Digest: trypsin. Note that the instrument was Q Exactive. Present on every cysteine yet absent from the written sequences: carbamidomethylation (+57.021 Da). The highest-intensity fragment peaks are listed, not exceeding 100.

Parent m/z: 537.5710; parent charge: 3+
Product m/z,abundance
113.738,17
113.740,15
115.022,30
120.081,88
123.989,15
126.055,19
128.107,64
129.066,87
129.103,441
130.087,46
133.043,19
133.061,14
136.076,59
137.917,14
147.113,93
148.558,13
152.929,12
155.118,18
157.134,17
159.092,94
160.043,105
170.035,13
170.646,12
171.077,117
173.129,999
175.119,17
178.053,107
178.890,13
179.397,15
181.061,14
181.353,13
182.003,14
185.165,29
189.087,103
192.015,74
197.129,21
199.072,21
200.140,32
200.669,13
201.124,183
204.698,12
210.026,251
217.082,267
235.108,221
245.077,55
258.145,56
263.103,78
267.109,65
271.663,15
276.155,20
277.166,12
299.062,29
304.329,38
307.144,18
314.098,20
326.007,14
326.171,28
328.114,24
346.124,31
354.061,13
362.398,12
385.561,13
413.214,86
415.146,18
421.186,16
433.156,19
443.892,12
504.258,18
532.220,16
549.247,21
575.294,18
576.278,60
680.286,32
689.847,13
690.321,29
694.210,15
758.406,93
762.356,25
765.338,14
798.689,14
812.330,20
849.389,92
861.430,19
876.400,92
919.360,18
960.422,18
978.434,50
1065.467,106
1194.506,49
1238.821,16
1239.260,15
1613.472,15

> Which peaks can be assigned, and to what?
129.103 → y1-H2O
130.087 → y1-NH3
136.076 → imm. Y
147.113 → y1
159.092 → imm. W
173.129 → a2
201.124 → b2
258.145 → y2-H2O
276.155 → y2
328.114 → int TDE-H2O
346.124 → int TDE
413.214 → y3
433.156 → int TDES
576.278 → y4
762.356 → y5
849.389 → y6
960.422 → y7-H2O
978.434 → y7
1065.467 → y8
1194.506 → y9

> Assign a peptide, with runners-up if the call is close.
  TVTDESESWYHEK (99%)

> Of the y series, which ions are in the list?
y1, y2, y3, y4, y5, y6, y7, y8 and y9.

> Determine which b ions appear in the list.
b2.